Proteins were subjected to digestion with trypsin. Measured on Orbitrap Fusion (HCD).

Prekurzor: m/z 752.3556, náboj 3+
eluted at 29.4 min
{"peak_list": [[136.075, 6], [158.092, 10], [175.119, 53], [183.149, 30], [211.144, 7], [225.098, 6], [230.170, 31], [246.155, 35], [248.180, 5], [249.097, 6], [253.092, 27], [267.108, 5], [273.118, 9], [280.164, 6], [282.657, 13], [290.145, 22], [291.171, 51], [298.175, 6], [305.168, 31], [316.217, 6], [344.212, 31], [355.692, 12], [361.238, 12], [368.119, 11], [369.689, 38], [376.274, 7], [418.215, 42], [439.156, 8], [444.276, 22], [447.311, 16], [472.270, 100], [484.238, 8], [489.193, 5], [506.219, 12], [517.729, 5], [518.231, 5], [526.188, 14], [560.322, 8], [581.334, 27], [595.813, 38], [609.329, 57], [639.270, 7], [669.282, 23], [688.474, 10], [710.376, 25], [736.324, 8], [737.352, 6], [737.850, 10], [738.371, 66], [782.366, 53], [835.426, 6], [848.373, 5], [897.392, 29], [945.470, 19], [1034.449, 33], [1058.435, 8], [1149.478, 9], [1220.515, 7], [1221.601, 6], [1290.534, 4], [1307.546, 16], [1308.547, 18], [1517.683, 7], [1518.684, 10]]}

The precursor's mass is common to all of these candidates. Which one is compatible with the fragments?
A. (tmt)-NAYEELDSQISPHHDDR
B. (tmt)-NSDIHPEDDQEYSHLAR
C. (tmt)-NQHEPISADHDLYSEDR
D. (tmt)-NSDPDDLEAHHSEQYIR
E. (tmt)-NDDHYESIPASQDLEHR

C, sequence (tmt)-NQHEPISADHDLYSEDR.

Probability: 99%
Explained peaks: 472.270 -> b2, 738.371 -> b4, 609.329 -> b3, 175.119 -> y1, 782.366 -> y6, 418.215 -> b5++, 369.689 -> b4++, 1034.449 -> y8, 305.168 -> b3++, 230.170 -> cleaved tag, 344.212 -> b1, 183.149 -> int PI-CO, 897.392 -> y7, 253.092 -> int DH, 581.334 -> a3, 710.376 -> a4, 669.282 -> y5, 290.145 -> y2, 444.276 -> a2, 1308.547 -> y11 13C, 1307.546 -> y11, 506.219 -> y4, 368.119 -> int DHD, 737.850 -> b11++ 13C, 1518.684 -> y13 13C, 158.092 -> y1-NH3, 273.118 -> y2-NH3, 1149.478 -> y9, 484.238 -> int PISAD, 439.156 -> int ADHD, 1220.515 -> y10, 1517.683 -> y13, 211.144 -> int PI, 835.426 -> b5, 136.075 -> imm(Y), 737.352 -> b11++, 249.097 -> int HE-H2O, 1221.601 -> b9, 225.098 -> int DH-CO, 280.164 -> int PIS-H2O, 298.175 -> int PIS, 316.217 -> a1, 518.231 -> y8++ 13C, 489.193 -> y4-NH3, 267.108 -> int HE, 517.729 -> y8++